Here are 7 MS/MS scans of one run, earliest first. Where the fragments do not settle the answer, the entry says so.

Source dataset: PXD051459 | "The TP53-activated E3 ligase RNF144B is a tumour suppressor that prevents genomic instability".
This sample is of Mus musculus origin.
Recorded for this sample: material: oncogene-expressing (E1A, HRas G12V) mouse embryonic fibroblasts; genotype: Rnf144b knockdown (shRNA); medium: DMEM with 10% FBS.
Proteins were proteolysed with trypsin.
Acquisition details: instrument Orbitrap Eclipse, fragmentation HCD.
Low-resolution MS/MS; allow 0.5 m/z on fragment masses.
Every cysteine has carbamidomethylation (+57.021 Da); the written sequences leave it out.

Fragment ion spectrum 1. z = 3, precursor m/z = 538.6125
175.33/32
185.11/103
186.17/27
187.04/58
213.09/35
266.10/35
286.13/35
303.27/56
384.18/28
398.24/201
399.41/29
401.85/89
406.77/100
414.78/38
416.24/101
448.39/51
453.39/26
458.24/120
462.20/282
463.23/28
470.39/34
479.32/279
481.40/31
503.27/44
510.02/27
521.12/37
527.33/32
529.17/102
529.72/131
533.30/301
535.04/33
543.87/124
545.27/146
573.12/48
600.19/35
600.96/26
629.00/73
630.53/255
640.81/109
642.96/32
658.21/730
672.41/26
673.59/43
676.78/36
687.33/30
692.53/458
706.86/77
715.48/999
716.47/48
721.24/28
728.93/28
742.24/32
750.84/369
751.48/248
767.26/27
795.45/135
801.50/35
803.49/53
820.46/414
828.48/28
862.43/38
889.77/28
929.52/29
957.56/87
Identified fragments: 303.27 [y3 +GAR], 503.27 [y5 +AE], 401.85 [y8^2+ +EAV], 658.21 [y13^2+], 715.48 [y14^2+ +N(+0.98)], 750.84 [y15^2+ +A], 185.11 [b2 +LA], 470.39 [b5 +N(+0.98)GL], 527.33 [b6 +G], 406.77 [b8^2+ +RE], 286.13 [y3-17], 462.20 [b9-18^2+]
Top candidate: LAN(+0.98)GLGREEAVAEGAR
Confidence: 95%
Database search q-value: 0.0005

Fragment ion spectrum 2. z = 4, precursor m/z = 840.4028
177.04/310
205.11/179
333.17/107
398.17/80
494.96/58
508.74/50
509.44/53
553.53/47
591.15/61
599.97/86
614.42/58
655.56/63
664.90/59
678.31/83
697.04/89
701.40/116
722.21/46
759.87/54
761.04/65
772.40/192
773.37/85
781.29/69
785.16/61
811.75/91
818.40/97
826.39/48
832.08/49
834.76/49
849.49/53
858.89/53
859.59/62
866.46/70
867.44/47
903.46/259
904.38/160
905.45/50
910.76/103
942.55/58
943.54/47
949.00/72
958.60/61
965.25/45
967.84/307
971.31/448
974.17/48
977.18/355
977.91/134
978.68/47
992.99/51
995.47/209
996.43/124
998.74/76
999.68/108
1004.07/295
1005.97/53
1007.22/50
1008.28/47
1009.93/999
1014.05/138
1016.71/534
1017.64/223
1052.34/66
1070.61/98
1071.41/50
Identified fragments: 614.42 [y5], 701.40 [y6 +S], 772.40 [y7 +A], 903.46 [y8 +M], 508.74 [y9^2+ +I], 910.76 [y17^2+], 967.84 [y18^2+ +D], 1016.71 [y19^2+ +P], 678.31 [y19^3+], 1009.93 [y28^3+], 205.11 [b2 +GF], 333.17 [b3 +Q], 942.55 [b9], 1070.61 [b10 +Q], 599.97 [b11^2+ +Q], 177.04 [a2], 977.18 [y27^3+ or y28-98^3+], 773.37 [y7 isotope], 904.38 [y8 isotope]
Top candidate: GFQPSRPTAQQEPDGKPASS(+79.97)PVIMASQTTHK
Confidence: 70%
Alternatives: GFQPSRPTAQQEPDGKPAS(+79.97)SPVIMASQTTHK (20%)
Positional isomers that this scan does not fully resolve.

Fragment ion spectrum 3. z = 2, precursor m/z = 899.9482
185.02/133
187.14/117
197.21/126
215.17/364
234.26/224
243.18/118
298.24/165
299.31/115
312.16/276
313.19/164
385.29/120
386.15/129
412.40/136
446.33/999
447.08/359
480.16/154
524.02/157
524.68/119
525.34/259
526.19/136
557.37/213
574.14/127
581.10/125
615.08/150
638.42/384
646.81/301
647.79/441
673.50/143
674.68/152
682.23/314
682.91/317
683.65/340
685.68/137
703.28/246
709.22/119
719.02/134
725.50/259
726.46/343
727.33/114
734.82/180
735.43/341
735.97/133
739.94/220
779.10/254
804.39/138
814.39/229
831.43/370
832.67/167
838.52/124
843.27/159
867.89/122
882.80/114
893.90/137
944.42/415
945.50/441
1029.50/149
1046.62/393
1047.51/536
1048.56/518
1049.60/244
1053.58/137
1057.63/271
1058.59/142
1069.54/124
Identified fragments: 234.26 [y2 +SK], 446.33 [y4 +PD], 574.14 [y5 +Q], 703.28 [y6 +E], 831.43 [y7 +Q], 944.42 [y8 +L], 1057.63 [y9 +I], 243.18 [b2 +EI], 557.37 [y5-17], 814.39 [y7-17], 312.16 [b3-18], 480.16 [b5-18], 215.17 [a2], 1058.59 [y9 isotope]
Top candidate: EISPAENILQEQPDSK at M+1
Confidence: 99%
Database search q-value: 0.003

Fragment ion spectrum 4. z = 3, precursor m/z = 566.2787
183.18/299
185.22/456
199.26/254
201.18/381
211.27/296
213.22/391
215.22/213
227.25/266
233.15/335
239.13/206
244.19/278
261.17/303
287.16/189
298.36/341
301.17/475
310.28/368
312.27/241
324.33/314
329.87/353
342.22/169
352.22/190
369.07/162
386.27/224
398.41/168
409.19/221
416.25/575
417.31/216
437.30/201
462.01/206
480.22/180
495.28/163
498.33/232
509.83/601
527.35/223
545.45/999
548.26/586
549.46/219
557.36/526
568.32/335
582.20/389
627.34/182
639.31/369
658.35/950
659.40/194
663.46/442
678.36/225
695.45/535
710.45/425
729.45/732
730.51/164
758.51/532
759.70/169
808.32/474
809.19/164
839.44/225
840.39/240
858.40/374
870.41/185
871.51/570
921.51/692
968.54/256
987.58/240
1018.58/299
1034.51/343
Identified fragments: 244.19 [y2 +PK], 301.17 [y3 +G], 416.25 [y4 +N(+0.98)], 545.45 [y5 +E], 658.35 [y6 +L], 329.87 [y6^2+], 729.45 [y7 +A], 858.40 [y8 +E], 987.58 [y9 +E], 678.36 [y13^2+], 213.22 [b2 +VL], 342.22 [b3 +E], 568.32 [b5 +PE], 639.31 [b6 +A], 710.45 [b7 +A], 839.44 [b8 +E], 968.54 [b9 +E], 185.22 [a2], 417.31 [y4 isotope], 659.40 [y6 isotope], 730.51 [y7 isotope]
Top candidate: VLEPEAAEEALEN(+0.98)GPK
Confidence: 99%
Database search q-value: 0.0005

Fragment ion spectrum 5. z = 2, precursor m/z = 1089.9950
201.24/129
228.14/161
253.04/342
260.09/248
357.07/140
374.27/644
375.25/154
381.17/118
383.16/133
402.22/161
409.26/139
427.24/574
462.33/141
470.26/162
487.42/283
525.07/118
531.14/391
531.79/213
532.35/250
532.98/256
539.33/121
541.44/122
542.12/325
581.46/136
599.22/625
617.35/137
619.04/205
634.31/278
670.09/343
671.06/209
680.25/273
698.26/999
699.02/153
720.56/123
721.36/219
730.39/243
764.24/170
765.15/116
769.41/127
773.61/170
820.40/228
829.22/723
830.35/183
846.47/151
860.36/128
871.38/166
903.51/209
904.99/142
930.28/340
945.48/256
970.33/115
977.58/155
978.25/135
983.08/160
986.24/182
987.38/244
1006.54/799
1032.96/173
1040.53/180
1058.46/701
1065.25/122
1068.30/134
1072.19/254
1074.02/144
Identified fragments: 260.09 [y2 +IK], 374.27 [y3 +N], 487.42 [y4 +I], 634.31 [y5 +F], 721.36 [y6 +S], 820.40 [y7 +V], 1006.54 [y9 +GE], 945.48 [y18^2+], 427.24 [b3 +CEH], 542.12 [b4 +D], 599.22 [b5 +G], 698.26 [b6 +V], 829.22 [b7 +M], 930.28 [b8 +T], 987.38 [b9 +G], 1058.46 [b10 +A], 470.26 [y4-17], 617.35 [y5-17], 680.25 [b6-18], 375.25 [y3 isotope], 830.35 [b7 isotope]
Top candidate: CEHDGVMTGAN(+0.98)GEVSFINIK
Confidence: 98%
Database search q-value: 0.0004

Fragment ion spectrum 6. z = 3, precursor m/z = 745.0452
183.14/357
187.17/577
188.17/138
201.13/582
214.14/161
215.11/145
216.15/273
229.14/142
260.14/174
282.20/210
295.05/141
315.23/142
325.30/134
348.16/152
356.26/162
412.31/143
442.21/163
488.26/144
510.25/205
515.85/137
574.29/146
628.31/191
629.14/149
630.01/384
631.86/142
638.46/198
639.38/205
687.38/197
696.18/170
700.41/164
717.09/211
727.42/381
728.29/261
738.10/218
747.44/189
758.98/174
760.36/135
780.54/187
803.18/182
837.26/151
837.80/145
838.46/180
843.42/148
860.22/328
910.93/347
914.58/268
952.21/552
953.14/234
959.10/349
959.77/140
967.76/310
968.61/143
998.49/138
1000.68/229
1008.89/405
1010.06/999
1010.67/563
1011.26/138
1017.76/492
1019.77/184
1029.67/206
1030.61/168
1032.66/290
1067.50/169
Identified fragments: 260.14 [y2 +LK], 187.17 [y3^2+ +I], 510.25 [y4 +H], 638.46 [y5 +Q], 914.58 [y7 +YL], 1029.67 [y8 +D], 803.18 [y13^2+], 860.22 [y14^2+ +N], 910.93 [y15^2+ +T], 967.76 [y16^2+ +N], 1067.50 [y18^2+ +TV], 201.13 [b2 +VT], 760.36 [b7], 356.26 [y3-17], 183.14 [b2-18], 282.20 [b3-18], 843.42 [b8-18], 1030.61 [y8 isotope]
Top candidate: VTVNTNMTDLN(+0.98)DYLQHILK
Confidence: 55%
Alternatives: VTVNTN(+0.98)MTDLNDYLQHILK (25%); VTVN(+0.98)TNMTDLNDYLQHILK (5%); anything else (15%)
Positional isomers that this scan does not fully resolve.

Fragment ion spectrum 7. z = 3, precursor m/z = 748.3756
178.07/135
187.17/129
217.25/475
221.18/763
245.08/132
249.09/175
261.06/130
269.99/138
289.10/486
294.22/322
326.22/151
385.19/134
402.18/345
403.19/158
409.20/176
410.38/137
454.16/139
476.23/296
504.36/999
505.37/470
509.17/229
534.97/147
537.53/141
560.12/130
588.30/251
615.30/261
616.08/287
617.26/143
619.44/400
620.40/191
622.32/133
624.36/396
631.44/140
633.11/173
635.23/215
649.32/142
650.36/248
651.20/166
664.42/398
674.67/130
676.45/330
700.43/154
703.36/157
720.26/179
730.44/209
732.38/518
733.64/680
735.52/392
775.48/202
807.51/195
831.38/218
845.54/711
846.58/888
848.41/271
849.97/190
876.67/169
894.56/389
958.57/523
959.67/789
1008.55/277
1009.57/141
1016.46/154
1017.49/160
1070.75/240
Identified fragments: 476.23 [y4], 676.45 [y6 +TV], 807.51 [y7 +M], 894.56 [y8 +S], 1008.55 [y9 +N], 245.08 [b2 +ML], 588.30 [b6], 848.41 [b8 +FL], 831.38 [b8-17], 217.25 [a2], 1009.57 [y9 isotope]
Top candidate: MLGGNDFLVSVTNSMTVSELK at M+1
Confidence: 90%
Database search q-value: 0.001